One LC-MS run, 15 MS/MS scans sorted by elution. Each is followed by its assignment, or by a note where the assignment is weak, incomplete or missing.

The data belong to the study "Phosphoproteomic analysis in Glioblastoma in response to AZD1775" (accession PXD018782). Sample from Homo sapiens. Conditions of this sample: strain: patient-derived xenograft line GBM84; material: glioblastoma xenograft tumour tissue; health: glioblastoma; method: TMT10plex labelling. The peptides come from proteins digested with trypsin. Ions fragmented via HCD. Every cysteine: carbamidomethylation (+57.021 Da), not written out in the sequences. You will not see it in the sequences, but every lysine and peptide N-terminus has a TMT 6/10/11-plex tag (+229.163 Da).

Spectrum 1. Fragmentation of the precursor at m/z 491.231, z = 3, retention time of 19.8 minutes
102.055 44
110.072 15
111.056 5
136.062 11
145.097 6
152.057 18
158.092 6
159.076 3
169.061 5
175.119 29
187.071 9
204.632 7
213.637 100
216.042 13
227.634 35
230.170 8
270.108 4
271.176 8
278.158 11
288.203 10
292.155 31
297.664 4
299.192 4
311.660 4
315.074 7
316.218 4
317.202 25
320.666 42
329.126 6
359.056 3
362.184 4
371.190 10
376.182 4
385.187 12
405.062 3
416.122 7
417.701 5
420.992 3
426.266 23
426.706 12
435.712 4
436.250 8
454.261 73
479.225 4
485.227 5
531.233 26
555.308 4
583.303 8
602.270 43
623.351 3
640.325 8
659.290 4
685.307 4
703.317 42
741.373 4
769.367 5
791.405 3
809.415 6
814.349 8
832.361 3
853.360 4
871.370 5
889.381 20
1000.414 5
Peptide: SHEGETAY(ph)IR 99%
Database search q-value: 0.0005 | Stretches of unproven order: none
What each peak is: 102.055 immonium E | 110.072 immonium H | 158.092 y1-NH3 | 159.076 int EG-CO | 169.061 int EG-H2O | 175.119 y1 | 187.071 int EG | 216.042 immonium Y(ph) | 227.634 b2++ | 230.170 cleaved tag | 271.176 y2-NH3 | 288.203 y2 | 292.155 b3++ | 311.660 b4-H2O++ | 315.074 int AY(ph) | 317.202 b1 | 320.666 b4++ | 376.182 b5-H2O++ | 385.187 b5++ | 416.122 int TAY(ph) | 426.266 a2 | 426.706 b6-H2O++ | 435.712 b6++ | 436.250 b2-H2O | 454.261 b2 | 485.227 precursor-H2O+++ | 531.233 y3 | 555.308 a3 | 583.303 b3 | 602.270 y4 | 640.325 b4 | 685.307 y5-H2O | 703.317 y5 | 741.373 a5 | 769.367 b5 | 814.349 y6-H2O | 832.361 y6 | 871.370 y7-H2O | 889.381 y7 | 1000.414 y8-H2O

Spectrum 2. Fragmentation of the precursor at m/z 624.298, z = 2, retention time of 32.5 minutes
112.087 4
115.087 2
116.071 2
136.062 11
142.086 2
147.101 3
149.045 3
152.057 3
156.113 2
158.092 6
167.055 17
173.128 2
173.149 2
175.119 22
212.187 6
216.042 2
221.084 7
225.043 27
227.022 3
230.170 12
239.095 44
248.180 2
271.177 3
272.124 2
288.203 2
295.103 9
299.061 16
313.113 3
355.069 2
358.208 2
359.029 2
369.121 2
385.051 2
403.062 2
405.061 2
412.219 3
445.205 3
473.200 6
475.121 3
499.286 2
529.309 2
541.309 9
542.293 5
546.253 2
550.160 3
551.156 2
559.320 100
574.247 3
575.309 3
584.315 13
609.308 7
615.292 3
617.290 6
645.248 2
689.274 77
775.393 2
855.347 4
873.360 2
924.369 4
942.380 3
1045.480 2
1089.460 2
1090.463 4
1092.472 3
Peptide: Y(ph)TDPSSLR 99%
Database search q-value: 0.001 | Stretches of unproven order: P4-S5
What each peak is: 112.087 immonium R-NH3 | 158.092 y1-NH3 | 175.119 y1 | 216.042 immonium Y(ph) | 230.170 cleaved tag | 271.177 y2-NH3 | 272.124 int PSS | 288.203 y2 | 358.208 y3-NH3 | 445.205 a1 | 473.200 b1 | 541.309 y5-H2O | 542.293 y5-NH3 | 546.253 a2 | 559.320 y5 | 574.247 b2 | 575.309 precursor-H3PO4++ | 615.292 precursor-H2O++ | 689.274 b3 | 775.393 y7 | 855.347 b5-H2O | 873.360 b5 | 942.380 b6-H2O

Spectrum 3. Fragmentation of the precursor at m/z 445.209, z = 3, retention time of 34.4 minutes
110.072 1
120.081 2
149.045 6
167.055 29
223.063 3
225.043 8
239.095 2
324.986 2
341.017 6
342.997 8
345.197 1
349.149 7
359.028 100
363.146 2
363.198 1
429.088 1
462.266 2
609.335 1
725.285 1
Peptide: DY(ph)HFVTSR 90%
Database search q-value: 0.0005 | Stretches of unproven order: Y2-H3, T6-R8
What each peak is: 110.072 immonium H | 120.081 immonium F | 345.197 b1 | 363.146 b3++ | 363.198 y3 | 462.266 y4 | 609.335 y5 | 725.285 b3

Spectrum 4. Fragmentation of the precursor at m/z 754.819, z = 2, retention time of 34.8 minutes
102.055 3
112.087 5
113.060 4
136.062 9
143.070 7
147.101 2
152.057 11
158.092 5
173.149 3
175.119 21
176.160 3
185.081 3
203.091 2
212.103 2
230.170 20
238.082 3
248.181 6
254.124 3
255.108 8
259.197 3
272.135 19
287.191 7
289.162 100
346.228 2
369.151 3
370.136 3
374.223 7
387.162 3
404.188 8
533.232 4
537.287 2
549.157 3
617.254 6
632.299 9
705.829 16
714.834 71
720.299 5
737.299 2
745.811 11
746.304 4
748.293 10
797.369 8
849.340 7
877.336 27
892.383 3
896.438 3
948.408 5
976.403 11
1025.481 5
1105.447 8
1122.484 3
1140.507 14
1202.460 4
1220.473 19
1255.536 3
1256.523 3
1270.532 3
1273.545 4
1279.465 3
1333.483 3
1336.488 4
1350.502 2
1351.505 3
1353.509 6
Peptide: GSY(ph)MEVEDNR 99%
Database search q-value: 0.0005 | Stretches of unproven order: none
What each peak is: 102.055 immonium E | 112.087 immonium R-NH3 | 158.092 y1-NH3 | 175.119 y1 | 230.170 cleaved tag | 259.197 a1 | 272.135 y2-NH3 | 287.191 b1 | 289.162 y2 | 346.228 a2 | 374.223 b2 | 387.162 y3-NH3 | 404.188 y3 | 533.232 y4 | 617.254 b3 | 632.299 y5 | 705.829 precursor-H3PO4++ | 720.299 a4 | 745.811 precursor-H2O++ | 746.304 precursor-NH3++ | 748.293 b4 | 849.340 a5 | 877.336 b5 | 892.383 y7 | 948.408 a6 | 976.403 b6 | 1105.447 b7 | 1202.460 b8-H2O | 1220.473 b8

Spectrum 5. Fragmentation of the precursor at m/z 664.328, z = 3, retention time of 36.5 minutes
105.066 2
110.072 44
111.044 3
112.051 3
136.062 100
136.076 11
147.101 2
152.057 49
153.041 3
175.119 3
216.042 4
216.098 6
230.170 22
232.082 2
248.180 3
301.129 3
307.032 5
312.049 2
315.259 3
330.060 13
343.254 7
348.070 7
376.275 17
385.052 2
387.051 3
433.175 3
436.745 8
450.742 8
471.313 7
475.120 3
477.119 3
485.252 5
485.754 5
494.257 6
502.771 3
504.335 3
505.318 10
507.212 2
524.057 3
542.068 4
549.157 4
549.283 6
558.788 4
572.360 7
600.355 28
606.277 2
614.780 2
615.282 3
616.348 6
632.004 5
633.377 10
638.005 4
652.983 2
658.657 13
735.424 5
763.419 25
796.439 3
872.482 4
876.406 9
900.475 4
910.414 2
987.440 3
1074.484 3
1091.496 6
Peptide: LQEYHSQY(ph)QEK 98%
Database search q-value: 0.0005 | Stretches of unproven order: none
What each peak is: 110.072 immonium H | 136.076 immonium Y | 216.042 immonium Y(ph) | 216.098 int SQ | 230.170 cleaved tag | 301.129 int YH | 315.259 a1 | 343.254 b1 | 376.275 y1 | 450.742 b5++ | 471.313 b2 | 485.252 b6-H2O++ | 485.754 b6-H2O++ M+1 | 494.257 b6++ | 505.318 y2 | 549.283 b7-H2O++ | 572.360 a3 | 600.355 b3 | 614.780 y7++ | 616.348 y3-NH3 | 633.377 y3 | 658.657 precursor-NH3+++ | 735.424 a4 | 763.419 b4 | 872.482 a5 | 876.406 y4 | 900.475 b5 | 987.440 y5-NH3 | 1091.496 y6

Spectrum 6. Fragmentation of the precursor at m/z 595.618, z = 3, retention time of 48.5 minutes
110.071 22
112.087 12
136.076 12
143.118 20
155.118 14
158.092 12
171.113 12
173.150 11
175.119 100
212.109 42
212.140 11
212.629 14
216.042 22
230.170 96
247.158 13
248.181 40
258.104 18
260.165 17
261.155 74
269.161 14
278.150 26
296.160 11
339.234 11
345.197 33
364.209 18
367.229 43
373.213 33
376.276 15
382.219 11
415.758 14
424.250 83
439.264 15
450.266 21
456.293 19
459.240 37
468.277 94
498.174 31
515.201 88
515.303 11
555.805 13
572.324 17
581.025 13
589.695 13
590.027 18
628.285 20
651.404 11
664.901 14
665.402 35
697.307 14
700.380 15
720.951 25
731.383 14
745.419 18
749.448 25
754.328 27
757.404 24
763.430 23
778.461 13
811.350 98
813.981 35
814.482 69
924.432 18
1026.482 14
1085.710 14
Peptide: HTPPTIGGS(ph)LPY(ph)R 99%
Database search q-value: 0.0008 | Stretches of unproven order: P3-T5, I6-S9, P11-Y12
What each peak is: 110.071 immonium H | 112.087 immonium R-NH3 | 136.076 immonium Y | 158.092 y1-NH3 | 175.119 y1 | 216.042 immonium Y(ph) | 230.170 cleaved tag | 258.104 y3++ | 278.150 int TPP-H2O | 296.160 int TPP | 339.234 a1 | 367.229 b1 | 373.213 b5-H2O++ | 382.219 b5++ | 450.266 b2-H2O | 468.277 b2 | 498.174 y3-NH3 | 515.201 y3 | 628.285 y4 | 697.307 y5-H3PO4 | 745.419 b5-H2O | 754.328 y6-H3PO4 | 763.430 b5 | 811.350 y7-H3PO4 | 924.432 y8-H3PO4

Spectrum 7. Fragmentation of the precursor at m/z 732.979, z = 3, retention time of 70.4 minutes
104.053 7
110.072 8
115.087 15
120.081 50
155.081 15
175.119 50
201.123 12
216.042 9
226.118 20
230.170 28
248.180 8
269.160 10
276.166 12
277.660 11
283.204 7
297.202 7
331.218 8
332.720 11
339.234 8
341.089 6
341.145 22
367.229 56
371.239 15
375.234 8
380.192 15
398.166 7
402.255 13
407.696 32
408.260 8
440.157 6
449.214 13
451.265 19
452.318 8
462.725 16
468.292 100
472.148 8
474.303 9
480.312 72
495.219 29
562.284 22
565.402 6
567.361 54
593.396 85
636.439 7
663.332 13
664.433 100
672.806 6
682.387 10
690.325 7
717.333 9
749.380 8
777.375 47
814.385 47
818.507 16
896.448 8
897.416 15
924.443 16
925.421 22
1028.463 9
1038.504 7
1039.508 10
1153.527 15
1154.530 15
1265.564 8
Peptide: TACTNFM(ox)MT(ph)PY(ph)VVTR 95% or TACTNFMM(ox)T(ph)PY(ph)VVTR 5%
These differ only in where the modification sits.
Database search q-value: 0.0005 | Stretches of unproven order: M7-T9
What each peak is (first sequence): 104.053 immonium M | 120.081 immonium F | 175.119 y1 | 216.042 immonium Y(ph) | 230.170 cleaved tag | 276.166 y2 | 331.218 b1 | 375.234 y3 | 402.255 b2 | 407.696 y6++ | 440.157 int PY(ph)V | 449.214 y7-H3PO4++ | 474.303 y4 | 562.284 b3 | 663.332 b4 | 717.333 y5 | 749.380 a5 | 777.375 b5 | 814.385 y6 | 896.448 a6 | 897.416 y7-H3PO4 | 924.443 b6 | 1028.463 y8-H3PO4

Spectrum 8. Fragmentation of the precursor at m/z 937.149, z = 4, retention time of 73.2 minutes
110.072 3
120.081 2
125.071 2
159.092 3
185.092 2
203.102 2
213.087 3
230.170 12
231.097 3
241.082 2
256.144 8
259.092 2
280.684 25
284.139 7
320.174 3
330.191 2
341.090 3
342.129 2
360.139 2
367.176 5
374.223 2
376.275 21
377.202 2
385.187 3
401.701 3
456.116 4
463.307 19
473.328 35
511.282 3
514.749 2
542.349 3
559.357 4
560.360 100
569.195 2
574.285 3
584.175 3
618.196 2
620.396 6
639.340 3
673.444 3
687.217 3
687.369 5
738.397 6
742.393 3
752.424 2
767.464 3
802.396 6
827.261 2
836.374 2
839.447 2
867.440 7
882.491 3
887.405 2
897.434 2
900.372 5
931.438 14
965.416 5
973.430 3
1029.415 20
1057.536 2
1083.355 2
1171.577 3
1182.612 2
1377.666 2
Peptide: M(ox)QS(ph)LDEPWTEEEGDGSDHPYY(ph)NSIPSK 55% or M(ox)QS(ph)LDEPWTEEEGDGSDHPY(ph)YNSIPSK 35%
These differ only in where the modification sits.
What each peak is (first sequence): 110.072 immonium H | 159.092 immonium W | 185.092 int PS | 203.102 int TE-CO | 213.087 int TE-H2O | 230.170 cleaved tag | 231.097 int TE | 241.082 int EE-H2O | 256.144 int PW-CO | 259.092 int EE | 280.684 y3++ | 284.139 int PW | 342.129 int DEP | 360.139 int TEE | 367.176 int PWT-H2O | 376.275 y1 | 377.202 b1 | 385.187 int PWT | 463.307 y2 | 542.349 y3-H2O | 560.360 y3 | 574.285 b3-H3PO4 | 618.196 int PYY(ph)N | 673.444 y4 | 687.369 b4-H3PO4 | 802.396 b5-H3PO4 | 836.374 b5-CH4SO | 887.405 y13++ | 900.372 b5 | 931.438 b6-H3PO4 | 965.416 b6-CH4SO | 973.430 y15++ | 1029.415 b6 | 1377.666 y9

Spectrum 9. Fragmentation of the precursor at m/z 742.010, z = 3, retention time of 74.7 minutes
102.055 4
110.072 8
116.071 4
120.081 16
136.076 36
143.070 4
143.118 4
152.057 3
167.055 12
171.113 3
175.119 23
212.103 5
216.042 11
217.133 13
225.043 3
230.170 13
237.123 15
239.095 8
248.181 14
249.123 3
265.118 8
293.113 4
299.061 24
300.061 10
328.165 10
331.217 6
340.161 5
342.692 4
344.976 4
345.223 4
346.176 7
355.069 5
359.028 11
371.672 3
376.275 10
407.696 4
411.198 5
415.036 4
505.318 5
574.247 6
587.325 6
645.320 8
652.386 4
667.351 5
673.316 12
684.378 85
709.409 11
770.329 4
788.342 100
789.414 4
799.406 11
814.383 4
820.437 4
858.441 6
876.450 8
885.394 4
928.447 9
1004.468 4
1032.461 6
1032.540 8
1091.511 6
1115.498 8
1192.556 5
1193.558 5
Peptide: TY(ph)VDPFTYEDPNQAVR 99%
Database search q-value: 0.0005 | Stretches of unproven order: N12-Q13, A14-V15
What each peak is: 102.055 immonium E | 120.081 immonium F | 136.076 immonium Y | 143.118 int AV-CO | 171.113 int AV | 175.119 y1 | 212.103 int PN | 216.042 immonium Y(ph) | 230.170 cleaved tag | 237.123 int TY-CO | 249.123 int FT | 265.118 int TY | 293.113 int YE | 328.165 int PFT-H2O | 331.217 b1 | 340.161 int PNQ | 342.692 y6++ | 345.223 y3 | 346.176 int PFT | 411.198 int PNQA | 574.247 b2 | 587.325 y5 | 645.320 a3 | 667.351 y6-NH3 | 673.316 b3 | 684.378 y6 | 770.329 b4-H2O | 788.342 b4 | 799.406 y7 | 885.394 b5 | 928.447 y8 | 1004.468 a6 | 1032.461 b6 | 1091.511 y9 | 1115.498 b7-H2O | 1192.556 y10 | 1193.558 y10 M+1

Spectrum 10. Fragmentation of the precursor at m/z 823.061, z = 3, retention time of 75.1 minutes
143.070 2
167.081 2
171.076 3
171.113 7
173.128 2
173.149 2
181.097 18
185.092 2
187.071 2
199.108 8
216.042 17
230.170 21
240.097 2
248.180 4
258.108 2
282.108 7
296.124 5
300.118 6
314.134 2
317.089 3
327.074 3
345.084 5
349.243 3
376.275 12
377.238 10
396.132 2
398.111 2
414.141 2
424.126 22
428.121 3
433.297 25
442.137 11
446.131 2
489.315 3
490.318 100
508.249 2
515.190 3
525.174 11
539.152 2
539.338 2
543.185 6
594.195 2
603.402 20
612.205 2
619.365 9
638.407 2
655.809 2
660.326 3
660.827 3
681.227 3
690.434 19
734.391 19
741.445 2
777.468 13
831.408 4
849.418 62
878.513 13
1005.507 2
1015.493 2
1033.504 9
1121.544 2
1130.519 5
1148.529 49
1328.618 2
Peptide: FLEDDPSDPTY(ph)TSSLGGK 95%
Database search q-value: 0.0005 | Stretches of unproven order: P6-S7, P9-T10, L15-G16
What each peak is: 167.081 int PS-H2O | 171.113 int LG | 181.097 int PT-H2O | 185.092 int PS | 199.108 int PT | 216.042 immonium Y(ph) | 230.170 cleaved tag | 282.108 int DPS-H2O | 296.124 int DPT-H2O | 300.118 int DPS | 314.134 int DPT | 317.089 int TY(ph)-CO | 327.074 int TY(ph)-H2O | 345.084 int TY(ph) | 349.243 a1 | 376.275 y1 | 377.238 b1 | 424.126 int PTY(ph)-H2O | 428.121 int TY(ph)T-H2O | 433.297 y2 | 442.137 int PTY(ph) | 446.131 int TY(ph)T | 490.318 b2 | 543.185 int PTY(ph)T | 603.402 y4 | 619.365 b3 | 660.326 y10++ | 660.827 y10++ M+1 | 690.434 y5 | 734.391 b4 | 777.468 y6 | 831.408 b5-H2O | 849.418 b5 | 878.513 y7 | 1005.507 a7 | 1015.493 b7-H2O | 1033.504 b7 | 1121.544 y8 | 1130.519 b8-H2O | 1148.529 b8 | 1328.618 b10-H2O

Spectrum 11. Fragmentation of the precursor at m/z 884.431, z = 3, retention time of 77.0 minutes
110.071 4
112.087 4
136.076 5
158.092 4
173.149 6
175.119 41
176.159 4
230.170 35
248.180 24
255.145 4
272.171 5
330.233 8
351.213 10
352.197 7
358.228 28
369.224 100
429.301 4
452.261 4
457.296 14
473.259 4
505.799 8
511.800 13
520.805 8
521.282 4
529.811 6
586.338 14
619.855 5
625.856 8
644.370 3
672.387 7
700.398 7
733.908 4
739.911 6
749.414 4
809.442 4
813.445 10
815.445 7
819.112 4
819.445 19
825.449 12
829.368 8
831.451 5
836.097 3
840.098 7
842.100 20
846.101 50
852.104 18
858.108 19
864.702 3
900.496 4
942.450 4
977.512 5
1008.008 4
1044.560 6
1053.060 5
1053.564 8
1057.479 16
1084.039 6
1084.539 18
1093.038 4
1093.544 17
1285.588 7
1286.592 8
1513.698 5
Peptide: QVEY(ph)LDLDLDSGKST(ph)PPR 90% or QVEY(ph)LDLDLDSGKS(ph)TPPR 5%
These differ only in where the modification sits.
Stretches of unproven order: L7-D8, L9-D10, S11-K13, S14-T15
What each peak is (first sequence): 112.087 immonium R-NH3 | 136.076 immonium Y | 158.092 y1-NH3 | 175.119 y1 | 230.170 cleaved tag | 255.145 y2-NH3 | 272.171 y2 | 330.233 a1 | 351.213 y3-H2O | 352.197 y3-NH3 | 358.228 b1 | 369.224 y3 | 429.301 a2 | 452.261 y4-H3PO4 | 457.296 b2 | 520.805 y8-H3PO4++ | 586.338 b3 | 829.368 b4 | 942.450 b5 | 1008.008 b13++ | 1057.479 b6 | 1093.038 b15-H3PO4++ | 1285.588 b8 | 1286.592 b8 M+1 | 1513.698 b10

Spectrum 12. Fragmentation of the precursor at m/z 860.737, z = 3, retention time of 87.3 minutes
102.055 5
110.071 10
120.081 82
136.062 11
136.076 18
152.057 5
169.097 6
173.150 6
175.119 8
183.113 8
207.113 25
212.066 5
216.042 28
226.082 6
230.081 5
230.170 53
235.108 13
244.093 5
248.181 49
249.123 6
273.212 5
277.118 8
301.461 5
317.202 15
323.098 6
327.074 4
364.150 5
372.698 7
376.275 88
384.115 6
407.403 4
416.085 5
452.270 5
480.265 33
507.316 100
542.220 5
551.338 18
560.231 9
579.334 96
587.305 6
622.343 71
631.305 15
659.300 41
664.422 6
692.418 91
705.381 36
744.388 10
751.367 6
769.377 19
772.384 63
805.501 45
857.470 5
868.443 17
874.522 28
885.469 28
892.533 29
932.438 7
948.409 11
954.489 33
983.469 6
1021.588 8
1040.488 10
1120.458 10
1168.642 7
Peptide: SYVILSFENNGDY(ph)M(ox)DMK 98%
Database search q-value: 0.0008 | Stretches of unproven order: F7-E8, N9-Y13
What each peak is: 102.055 immonium E | 120.081 immonium F | 136.076 immonium Y | 207.113 int SF-CO | 216.042 immonium Y(ph) | 226.082 int EN-H2O | 230.170 cleaved tag | 235.108 int SF | 244.093 int EN | 249.123 int FE-CO | 277.118 int FE | 317.202 b1 | 364.150 int SFE | 376.275 y1 | 416.085 int GDY(ph) | 452.270 a2 | 480.265 b2 | 507.316 y2 | 551.338 a3 | 579.334 b3 | 622.343 y3 | 664.422 a4 | 692.418 b4 | 705.381 y4-CH4SO | 751.367 y4-H2O | 769.377 y4 | 805.501 b5 | 874.522 b6-H2O | 892.533 b6 | 948.409 y5-CH4SO | 1021.588 b7-H2O | 1120.458 y7-CH4SO | 1168.642 b8

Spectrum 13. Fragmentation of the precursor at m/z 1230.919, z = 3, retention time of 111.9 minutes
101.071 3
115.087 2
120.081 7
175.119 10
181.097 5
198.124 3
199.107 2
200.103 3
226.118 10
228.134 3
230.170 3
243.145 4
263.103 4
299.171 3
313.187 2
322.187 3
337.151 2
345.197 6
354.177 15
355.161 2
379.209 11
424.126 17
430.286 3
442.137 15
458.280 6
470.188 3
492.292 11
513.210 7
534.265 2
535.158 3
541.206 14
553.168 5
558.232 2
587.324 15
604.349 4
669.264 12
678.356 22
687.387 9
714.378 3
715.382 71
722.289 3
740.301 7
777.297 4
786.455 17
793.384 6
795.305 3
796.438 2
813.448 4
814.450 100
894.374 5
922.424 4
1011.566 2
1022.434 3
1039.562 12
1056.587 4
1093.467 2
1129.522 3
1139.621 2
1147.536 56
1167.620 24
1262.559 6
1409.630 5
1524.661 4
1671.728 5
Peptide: DIEQVPQQPTY(ph)VQALFDFDPQEDGELGFR 90% or DIEQVPQQPT(ph)YVQALFDFDPQEDGELGFR 5%
These differ only in where the modification sits.
Stretches of unproven order: P6-Q7, P9-L15, P20-Q21, G24-E25
What each peak is (first sequence): 101.071 immonium Q | 120.081 immonium F | 175.119 y1 | 181.097 int PT-H2O | 198.124 int PQ-CO | 199.107 int PT | 200.103 int QA | 226.118 int PQ | 228.134 int QV | 230.170 cleaved tag | 263.103 int FD | 299.171 int VQA | 313.187 int QAL | 322.187 y2 | 337.151 int PQE-H2O | 345.197 b1 | 354.177 int PQQ | 355.161 int PQE | 379.209 y3 | 424.126 int PTY(ph)-H2O | 430.286 a2 | 442.137 int PTY(ph) | 458.280 b2 | 470.188 int DPQE | 492.292 y4 | 541.206 int PTY(ph)V | 587.324 b3 | 669.264 int PTY(ph)VQ | 678.356 y6 | 687.387 a4 | 715.382 b4 | 740.301 int PTY(ph)VQA | 786.455 a5 | 793.384 y7 | 795.305 int PQQPTY(ph) | 796.438 b5-H2O | 814.450 b5 | 922.424 y8 | 1011.566 a7 | 1039.562 b7 | 1129.522 y10-H2O | 1139.621 a8 | 1147.536 y10 | 1167.620 b8 | 1262.559 y11 | 1409.630 y12 | 1524.661 y13 | 1671.728 y14

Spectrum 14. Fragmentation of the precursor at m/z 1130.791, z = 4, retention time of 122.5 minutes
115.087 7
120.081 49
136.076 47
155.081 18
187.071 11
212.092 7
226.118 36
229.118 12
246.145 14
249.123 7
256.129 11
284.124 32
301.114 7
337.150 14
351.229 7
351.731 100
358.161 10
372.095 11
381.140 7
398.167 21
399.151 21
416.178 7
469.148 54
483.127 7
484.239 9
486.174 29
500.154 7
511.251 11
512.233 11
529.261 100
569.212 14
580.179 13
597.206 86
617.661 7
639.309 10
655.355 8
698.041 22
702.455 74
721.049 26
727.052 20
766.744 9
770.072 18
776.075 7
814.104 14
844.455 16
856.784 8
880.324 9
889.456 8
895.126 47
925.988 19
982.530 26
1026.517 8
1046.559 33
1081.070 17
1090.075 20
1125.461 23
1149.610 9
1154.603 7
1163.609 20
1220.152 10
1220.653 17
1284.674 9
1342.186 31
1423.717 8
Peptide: KDPEERPTFEYLQSFLEDYFTATEPQY(ph)QPGENL 90%
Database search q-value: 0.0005 | Stretches of unproven order: K1-D2, P3-E10, F20-E24, P25-Q28, P29-E31, N32-L33
What each peak is: 120.081 immonium F | 136.076 immonium Y | 155.081 int PG | 187.071 int GE | 226.118 int PQ | 229.118 y2-NH3 | 246.145 y2 | 249.123 int TF | 284.124 int PGE | 301.114 int GEN | 351.731 b2++ | 358.161 y3-NH3 | 372.095 int QY(ph) | 398.167 int PGEN | 469.148 int PQY(ph) | 500.154 int QY(ph)Q | 511.251 y5-H2O | 512.233 y5-NH3 | 529.261 y5 | 597.206 int PQY(ph)Q | 617.661 b11+++ | 639.309 y6-H2O | 655.355 b12+++ | 698.041 b13+++ | 702.455 b2 | 727.052 b14+++ | 776.075 b15+++ | 844.455 b10++ | 856.784 b17+++ | 895.126 b18+++ | 925.988 b11++ | 982.530 b12++ | 1046.559 b13++ | 1081.070 b14-H2O++ | 1090.075 b14++ | 1125.461 y9 | 1154.603 b15-H2O++ | 1163.609 b15++ | 1220.152 b16++ | 1220.653 b16++ M+1 | 1284.674 b17++ | 1342.186 b18++ | 1423.717 b19++

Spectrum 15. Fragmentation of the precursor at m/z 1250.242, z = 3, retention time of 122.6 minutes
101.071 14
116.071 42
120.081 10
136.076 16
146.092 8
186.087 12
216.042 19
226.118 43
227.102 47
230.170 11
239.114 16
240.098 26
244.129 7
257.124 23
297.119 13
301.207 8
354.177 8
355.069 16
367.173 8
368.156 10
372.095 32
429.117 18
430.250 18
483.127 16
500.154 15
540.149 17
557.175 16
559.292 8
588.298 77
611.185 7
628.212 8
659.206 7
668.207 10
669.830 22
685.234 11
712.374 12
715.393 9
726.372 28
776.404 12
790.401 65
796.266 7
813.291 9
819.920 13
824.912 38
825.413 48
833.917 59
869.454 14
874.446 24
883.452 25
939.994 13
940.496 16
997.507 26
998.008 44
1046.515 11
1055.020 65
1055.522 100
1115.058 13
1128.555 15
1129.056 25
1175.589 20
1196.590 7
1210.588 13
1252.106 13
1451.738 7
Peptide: AEERPTFDYLQSVLDDFYTATEGQY(ph)QQQP 60% or AEERPTFDYLQSVLDDFY(ph)TATEGQYQQQP 35%
These differ only in where the modification sits.
What each peak is (first sequence): 101.071 immonium Q | 116.071 y1 | 120.081 immonium F | 136.076 immonium Y | 186.087 int GQ | 216.042 immonium Y(ph) | 226.118 y2-H2O | 227.102 y2-NH3 | 230.170 cleaved tag | 244.129 y2 | 257.124 int QQ | 301.207 b1 | 354.177 y3-H2O | 372.095 int QY(ph) | 429.117 int GQY(ph) | 430.250 b2 | 500.154 int QY(ph)Q | 557.175 int GQY(ph)Q | 559.292 b3 | 588.298 b8++ | 628.212 int QY(ph)QQ | 669.830 b9++ | 715.393 b4 | 726.372 b10++ | 790.401 b11++ | 824.912 b12-H2O++ | 825.413 b12-H2O++ M+1 | 833.917 b12++ | 874.446 b13-H2O++ | 883.452 b13++ | 939.994 b14++ | 940.496 b14++ M+1 | 997.507 b15++ | 998.008 b15++ M+1 | 1046.515 b16-NH3++ | 1055.020 b16++ | 1055.522 b16++ M+1 | 1128.555 b17++ | 1129.056 b17++ M+1 | 1175.589 b8 | 1252.106 b19-NH3++ | 1451.738 b10